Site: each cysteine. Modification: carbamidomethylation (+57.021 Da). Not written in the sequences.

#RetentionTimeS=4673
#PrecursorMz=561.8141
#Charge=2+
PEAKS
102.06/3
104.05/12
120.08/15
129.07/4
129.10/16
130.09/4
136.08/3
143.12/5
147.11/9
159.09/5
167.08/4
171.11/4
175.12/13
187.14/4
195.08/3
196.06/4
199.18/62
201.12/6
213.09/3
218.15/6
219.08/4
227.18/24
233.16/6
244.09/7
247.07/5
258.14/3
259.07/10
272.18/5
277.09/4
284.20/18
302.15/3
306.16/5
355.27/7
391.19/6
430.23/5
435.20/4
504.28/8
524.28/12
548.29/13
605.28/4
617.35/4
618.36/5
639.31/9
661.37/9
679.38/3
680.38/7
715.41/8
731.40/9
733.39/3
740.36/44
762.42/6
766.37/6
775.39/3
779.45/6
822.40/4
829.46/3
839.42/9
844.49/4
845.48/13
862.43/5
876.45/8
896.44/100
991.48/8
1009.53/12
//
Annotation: y1 +R = 175.12 | y4 +SYV = 524.28 | y5 +D = 639.31 | y6 +T = 740.36 | y7 +V = 839.42 | y8 +G = 896.44 | y9 +L = 1009.53 | b2 +LL = 227.18 | b3 +G = 284.20 | y7-NH3 = 822.40 | a2 = 199.18 | int LG-CO = 143.12 | int LG = 171.11 | int VT = 201.12 | int GVT = 258.14 | Imm-Y = 136.08
Leading candidate: LLGVTDSYVR
Match probability: 99%
Modifications: none
Formula: C50H83N13O16
Calculated monoisotopic mass: 1121.6081 Da
Precursor mass error: +5.0 ppm
Matched intensity: 52%
Bond coverage: 7 of 9
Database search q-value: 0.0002
Measured neutral mass: 1121.614 Da
Residues whose order the peaks leave open: S7-V9

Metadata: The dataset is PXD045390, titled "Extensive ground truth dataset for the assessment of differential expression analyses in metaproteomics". enzyme=trypsin. Instrument used: Orbitrap Exploris 480. Fragmentation used: HCD.